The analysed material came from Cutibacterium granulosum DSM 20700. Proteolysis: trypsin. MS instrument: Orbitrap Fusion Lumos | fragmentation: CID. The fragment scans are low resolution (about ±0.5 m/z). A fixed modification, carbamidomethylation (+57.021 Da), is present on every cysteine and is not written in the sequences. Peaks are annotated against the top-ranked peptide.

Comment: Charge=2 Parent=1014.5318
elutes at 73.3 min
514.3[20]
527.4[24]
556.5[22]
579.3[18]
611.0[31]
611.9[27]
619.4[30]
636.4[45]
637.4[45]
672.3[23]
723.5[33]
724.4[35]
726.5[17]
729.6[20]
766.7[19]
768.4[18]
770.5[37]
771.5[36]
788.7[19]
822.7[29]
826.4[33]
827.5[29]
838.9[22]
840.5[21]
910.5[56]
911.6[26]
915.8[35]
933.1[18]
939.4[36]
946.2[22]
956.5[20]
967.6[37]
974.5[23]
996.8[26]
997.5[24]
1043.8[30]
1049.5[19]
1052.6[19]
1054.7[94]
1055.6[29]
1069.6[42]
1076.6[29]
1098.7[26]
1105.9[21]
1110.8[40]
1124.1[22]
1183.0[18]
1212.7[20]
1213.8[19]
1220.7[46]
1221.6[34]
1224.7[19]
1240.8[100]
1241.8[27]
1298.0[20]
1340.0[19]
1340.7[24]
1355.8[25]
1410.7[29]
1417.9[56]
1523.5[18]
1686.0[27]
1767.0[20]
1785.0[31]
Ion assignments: 619.4 is y5; 672.3 is b7-17; 766.7 is y6; 770.5 is b8-18; 788.7 is b8; 910.5 is y8; 911.6 is y8 13C; 956.5 is b9-18; 967.6 is y9; 974.5 is b9; 1054.7 is y10; 1055.6 is y10 13C; 1240.8 is y11; 1241.8 is y11 13C; 1410.7 is y13; 1686.0 is b16; 1767.0 is b17-18; 1785.0 is b17
Hits:
1. FAALNTAVWSGGSFIYVPK (confidence 99%)
Precursor mass error: -1.3 ppm; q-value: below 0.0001; Observed mass: 2027.049 Da